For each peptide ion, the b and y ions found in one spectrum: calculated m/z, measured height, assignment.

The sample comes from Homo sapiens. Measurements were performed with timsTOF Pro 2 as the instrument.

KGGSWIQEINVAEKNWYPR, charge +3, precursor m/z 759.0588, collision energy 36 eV
443.7245; 100.0 [b_8²⁺] / 735.3573; 90.6 [y_5] / 638.8253; 81.2 [y_10²⁺] / 1276.6433; 73.4 [y_10] / 1063.5320; 65.6 [y_8] / 272.1717; 60.9 [y_2] / 992.4948; 56.2 [y_7] / 557.2880; 53.1 [b_10²⁺]
863.4523; 51.6 [y_6] / 516.2565; 46.9 [b_5] / 757.3992; 45.3 [b_7] / 500.2665; 43.8 [b_9²⁺] / 823.9179; 40.6 [y_13²⁺] / 532.2696; 39.1 [y_8²⁺] / 1074.0371; 17.2 [y_18²⁺] / 1113.5687; 15.6 [b_10]

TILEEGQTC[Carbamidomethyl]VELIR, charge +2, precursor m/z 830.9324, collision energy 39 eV
789.4287; 100.0 [y_6] / 288.2030; 62.3 [y_2] / 328.2231; 53.6 [b_3] / 1204.5990; 53.6 [y_10] / 401.2871; 49.3 [y_3] / 1333.6416; 47.8 [y_11] / 872.4360; 34.8 [b_8] / 1018.5350; 34.8 [y_8]
1373.6617; 34.8 [b_12] / 457.2657; 33.3 [b_4] / 629.3981; 31.9 [y_5] / 1446.7257; 17.4 [y_12] / 1075.5564; 15.9 [y_9] / 1260.5776; 15.9 [b_11] / 530.3297; 14.5 [y_4] / 890.4764; 14.5 [y_7]

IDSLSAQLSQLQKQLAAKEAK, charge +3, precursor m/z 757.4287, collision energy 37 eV
921.5258; 100.0 [y_17²⁺] / 842.4912; 71.0 [y_15²⁺] / 1156.6208; 60.5 [b_11] / 546.3246; 58.8 [y_5] / 316.1503; 56.2 [b_3] / 828.4462; 56.2 [b_8] / 1540.8330; 50.0 [b_14] / 516.2664; 49.1 [b_5]
617.3617; 47.4 [y_6] / 1079.0973; 45.6 [y_20²⁺] / 721.9199; 44.7 [y_13²⁺] / 429.2344; 43.0 [b_4] / 878.0098; 43.0 [y_16²⁺] / 1355.8005; 42.1 [y_12] / 347.1925; 38.6 [y_3] / 827.4622; 38.6 [b_15²⁺]
978.0678; 38.6 [y_18²⁺] / 475.2875; 35.1 [y_4] / 1021.5839; 32.4 [y_19²⁺] / 229.1183; 26.3 [b_2] / 778.4620; 22.8 [y_14²⁺] / 858.5043; 22.8 [y_8] / 614.3746; 19.3 [y_11²⁺] / 730.4457; 17.5 [y_7]
1114.6578; 17.5 [y_10] / 1442.8325; 10.5 [y_13] / 365.7265; 8.8 [y_7²⁺] / 1062.5865; 8.8 [b_20²⁺]

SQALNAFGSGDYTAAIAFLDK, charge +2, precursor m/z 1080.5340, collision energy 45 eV
522.2922; 100.0 [y_4] / 585.2991; 91.1 [b_6] / 593.3293; 65.6 [y_5] / 400.2191; 64.5 [b_4] / 732.3675; 60.0 [b_7] / 287.1350; 56.7 [b_3] / 375.2238; 55.6 [y_3] / 777.4505; 53.3 [y_7]
1383.6176; 50.0 [b_14] / 706.4134; 40.0 [y_6] / 789.3890; 30.0 [b_8] / 949.5353; 26.7 [y_9] / 1371.6791; 26.7 [y_13] / 1284.6471; 25.6 [y_12] / 1048.4694; 24.4 [b_11] / 1646.8060; 24.4 [y_16]
262.1397; 23.3 [y_2] / 1227.6256; 22.2 [y_11] / 1211.5327; 14.4 [b_12] / 848.4876; 13.3 [y_8] / 1575.7689; 13.3 [y_15] / 876.4210; 12.2 [b_9] / 514.2620; 11.1 [b_5] / 1428.7006; 11.1 [y_14]
1567.7388; 11.1 [b_16]

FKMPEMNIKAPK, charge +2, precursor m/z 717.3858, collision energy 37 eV
276.1707; 100.0 [b_2] / 443.2976; 84.1 [y_4] / 991.4740; 82.6 [b_8] / 244.1656; 79.7 [y_2] / 801.4651; 78.3 [y_7] / 407.2112; 75.3 [b_3] / 1027.5604; 71.0 [y_9] / 1158.6010; 60.9 [y_10]
315.2027; 44.9 [y_3] / 556.3817; 33.3 [y_5] / 670.4246; 17.4 [y_6] / 633.3065; 15.9 [b_5] / 930.5077; 14.5 [y_8] / 1190.6061; 14.5 [b_10]

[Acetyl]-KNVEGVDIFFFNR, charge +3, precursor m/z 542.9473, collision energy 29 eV
365.6872; 100.0 [y_5²⁺] / 726.8615; 88.6 [b_12²⁺] / 479.7427; 87.4 [y_7²⁺] / 730.3671; 77.2 [y_5] / 570.2882; 75.9 [b_5] / 1338.6729; 74.7 [b_11] / 843.4512; 62.0 [y_6] / 958.4781; 59.5 [y_7]
422.2292; 48.1 [y_6²⁺] / 513.2667; 43.0 [b_4]